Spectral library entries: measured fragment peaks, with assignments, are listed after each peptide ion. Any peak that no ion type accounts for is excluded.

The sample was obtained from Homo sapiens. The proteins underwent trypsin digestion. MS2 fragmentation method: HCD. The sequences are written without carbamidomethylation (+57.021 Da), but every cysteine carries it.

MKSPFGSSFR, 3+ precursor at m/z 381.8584
104.053 29 imm(M)
120.080 100 imm(F)
158.091 11 y1-NH3+
175.118 20 y1+
322.185 19 y2+
409.218 37 y3+
496.250 26 y4+
535.261 15 y5-H2O+
553.271 97 y5+
700.338 14 y6+
797.390 13 y7+
Match confidence: 99%

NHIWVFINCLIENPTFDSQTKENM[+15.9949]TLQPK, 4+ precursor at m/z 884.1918
120.080 45 imm(F)
133.042 30 imm(C(cam))
228.133 15 int(IN)
243.133 14 int(IE)
252.108 43 b2+
275.079 21 int(NC)
365.191 51 b3+
388.163 21 int(INC)
455.748 19 b7++
461.202 16 int(PTFD)
512.770 17 b8++
551.270 30 b4+
592.785 55 b9++
650.338 88 b5+
797.406 100 b6+
910.489 64 b7+
1024.531 31 b8+
1184.561 38 b9+
1297.644 24 b10+
Match confidence: 90%

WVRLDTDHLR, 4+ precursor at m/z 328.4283
110.071 100 imm(H)
159.091 60 imm(W)
175.118 60 y1+
213.134 68 y3++
270.647 11 y4++
288.202 92 y2+
312.164 21 y5-H2O++
321.170 29 y5++
324.171 12 p-NH3++++
324.422 15 p-NH3++++ M+1
375.542 84 y9+++
425.260 47 y3+
484.285 35 int(VRLD)
540.291 19 y4+
Match confidence: 99%

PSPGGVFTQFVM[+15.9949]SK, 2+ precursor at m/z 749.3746
120.081 100 imm(F)
129.102 48 y1-H2O+
130.086 16 y1-NH3+
147.113 15 y1+
157.097 36 a2+
167.081 12 b2-H2O+
185.092 47 b2+
212.103 49 int(PGG)
234.145 32 y2+
282.145 12 b3+
311.172 57 int(PGGV)
381.181 15 y3+
458.238 12 int(PGGVF)
625.330 14 y12-CH4SO++
627.316 13 y5+
657.330 49 y12++
657.834 67 y12++ M+1
856.427 13 y7+
1003.490 41 y8+
Match confidence: 99%